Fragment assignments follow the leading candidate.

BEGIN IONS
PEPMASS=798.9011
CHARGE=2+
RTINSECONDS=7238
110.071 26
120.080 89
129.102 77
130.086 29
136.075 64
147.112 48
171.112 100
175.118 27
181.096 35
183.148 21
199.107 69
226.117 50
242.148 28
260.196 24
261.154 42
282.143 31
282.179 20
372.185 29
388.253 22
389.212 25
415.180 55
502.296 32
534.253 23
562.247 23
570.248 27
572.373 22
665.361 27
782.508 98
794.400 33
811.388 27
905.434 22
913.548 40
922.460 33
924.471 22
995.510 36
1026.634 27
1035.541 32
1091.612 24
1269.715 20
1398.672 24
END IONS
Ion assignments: y1 +K at 147.11 | y2 +N at 261.15 | y3 +Q at 389.21 | y4 +L at 502.30 | y5 +Y at 665.36 | y6 +E at 794.40 | y7 +Q at 922.46 | y8 +L at 1035.54 | y11 +TDF at 1398.67 | b2 +PT at 199.11 | b4 +TD at 415.18 | b5 +F at 562.25 | y1-H2O at 129.10 | y1-NH3 at 130.09 | y3-NH3 at 372.19 | y7-NH3 at 905.43 | b2-H2O at 181.10 | b3-H2O at 282.14 | a2 at 171.11 | a5 at 534.25 | internal-LQ at 242.15 | imm. F at 120.08 | imm. Y at 136.08
Peptide call: PTTDFLQEYLQNK (confidence 0.99)
Mods: none | Formula: C72H109N17O24 | Calculated mass: 1595.7831 Da | Mass error: +2.8 ppm | Share of listed intensity explained: 65% | Bond coverage: 10 of 12 | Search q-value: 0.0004 | Measured neutral mass: 1595.788 Da | Order not shown by the fragments: P1-T2, T3-D4

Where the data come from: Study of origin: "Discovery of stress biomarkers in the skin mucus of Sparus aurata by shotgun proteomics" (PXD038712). Organism of origin: Sparus aurata. Sample details: material: skin mucus; treatment: hypoxia. Protein cleavage by trypsin. Data were collected on Q Exactive.